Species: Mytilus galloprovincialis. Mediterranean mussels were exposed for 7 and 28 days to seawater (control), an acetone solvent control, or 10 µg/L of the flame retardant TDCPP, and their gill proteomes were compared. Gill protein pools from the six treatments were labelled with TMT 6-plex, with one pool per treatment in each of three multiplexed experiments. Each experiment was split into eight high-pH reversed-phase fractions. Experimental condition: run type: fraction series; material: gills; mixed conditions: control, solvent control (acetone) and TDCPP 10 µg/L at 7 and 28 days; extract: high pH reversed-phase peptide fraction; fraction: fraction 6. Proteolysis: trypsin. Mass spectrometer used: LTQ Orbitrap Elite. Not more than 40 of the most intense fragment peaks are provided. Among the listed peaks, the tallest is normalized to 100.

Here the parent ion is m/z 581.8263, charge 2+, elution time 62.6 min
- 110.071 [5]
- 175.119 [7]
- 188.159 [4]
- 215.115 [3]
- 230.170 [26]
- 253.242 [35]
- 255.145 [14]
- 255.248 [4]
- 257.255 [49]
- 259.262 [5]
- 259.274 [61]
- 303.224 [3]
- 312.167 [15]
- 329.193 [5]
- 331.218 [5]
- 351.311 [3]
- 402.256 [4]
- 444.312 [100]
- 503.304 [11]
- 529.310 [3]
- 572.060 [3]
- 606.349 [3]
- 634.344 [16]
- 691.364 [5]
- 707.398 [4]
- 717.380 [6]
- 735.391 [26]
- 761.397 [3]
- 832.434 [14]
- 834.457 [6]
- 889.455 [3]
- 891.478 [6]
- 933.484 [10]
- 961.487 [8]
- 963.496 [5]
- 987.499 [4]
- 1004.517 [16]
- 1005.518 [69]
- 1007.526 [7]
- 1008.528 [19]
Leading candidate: [+229.1629]-TATMTVGPR
Estimated probability: 0.99
Explained intensity: 30%; Residues the ladder does not order: none
Peak identities:
- 110.071 [5] ?
- 175.119 [7] y1
- 188.159 [4] ?
- 215.115 [3] ?
- 230.170 [26] tag ion
- 253.242 [35] ?
- 255.145 [14] y2-NH3
- 255.248 [4] ?
- 257.255 [49] ?
- 259.262 [5] ?
- 259.274 [61] ?
- 303.224 [3] a1
- 312.167 [15] y3-NH3
- 329.193 [5] y3
- 331.218 [5] b1
- 351.311 [3] ?
- 402.256 [4] b2
- 444.312 [100] ?
- 503.304 [11] b3
- 529.310 [3] y5
- 572.060 [3] ?
- 606.349 [3] a4
- 634.344 [16] b4
- 691.364 [5] ?
- 707.398 [4] a5
- 717.380 [6] b5-H2O
- 735.391 [26] b5
- 761.397 [3] y7
- 832.434 [14] y8
- 834.457 [6] b6
- 889.455 [3] ?
- 891.478 [6] b7
- 933.484 [10] ?
- 961.487 [8] ?
- 963.496 [5] ?
- 987.499 [4] ?
- 1004.517 [16] ?
- 1005.518 [69] ?
- 1007.526 [7] ?
- 1008.528 [19] ?